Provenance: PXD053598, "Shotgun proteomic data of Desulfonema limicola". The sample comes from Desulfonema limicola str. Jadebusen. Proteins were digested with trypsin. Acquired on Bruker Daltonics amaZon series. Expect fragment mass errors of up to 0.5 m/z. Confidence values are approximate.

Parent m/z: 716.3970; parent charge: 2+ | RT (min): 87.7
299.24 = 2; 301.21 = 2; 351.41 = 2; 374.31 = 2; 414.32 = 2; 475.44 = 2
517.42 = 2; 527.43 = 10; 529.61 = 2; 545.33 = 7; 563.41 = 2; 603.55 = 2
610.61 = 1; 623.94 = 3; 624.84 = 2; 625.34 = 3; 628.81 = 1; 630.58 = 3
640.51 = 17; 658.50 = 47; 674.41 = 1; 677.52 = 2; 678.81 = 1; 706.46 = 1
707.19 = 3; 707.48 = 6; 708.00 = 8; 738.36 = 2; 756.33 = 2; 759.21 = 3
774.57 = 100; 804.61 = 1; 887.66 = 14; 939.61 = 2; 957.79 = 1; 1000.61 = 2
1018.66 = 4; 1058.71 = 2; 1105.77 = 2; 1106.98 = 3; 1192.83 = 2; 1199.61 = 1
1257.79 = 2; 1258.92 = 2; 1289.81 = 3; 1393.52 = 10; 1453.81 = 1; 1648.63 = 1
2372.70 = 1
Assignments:
- y4, 374.31
- y5 +T, 475.44
- y8 +PTT, 774.57
- y9 +I, 887.66
- y10 +M, 1018.66
- y13 +ALS, 1289.81
- b5, 414.32
- b6 +M, 545.33
- b7 +I, 658.50
- b11, 1058.71
- b14 +GAA, 1257.79
- y10-H2O, 1000.61
- b6-H2O, 527.43
- b7-H2O, 640.51
- b10-H2O, 939.61
- a6, 517.42
- a7, 630.58
- precursor-H2O++, 707.48
Best match: AAALSMIPTTTGAAR
Assignment confidence: very high
Also possible: none close
Mods: none
Monoisotopic mass: 1430.7551 Da
Mass error: +17.0 ppm
Share of listed intensity explained: 76%
Backbone bonds with an ion: 7 of 14
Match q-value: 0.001
From protein: Glyceraldehyde-3-phosphate dehydrogenase (gap, A0A975GEV8)
Position in protein: 200-214
Organism: Desulfonema limicola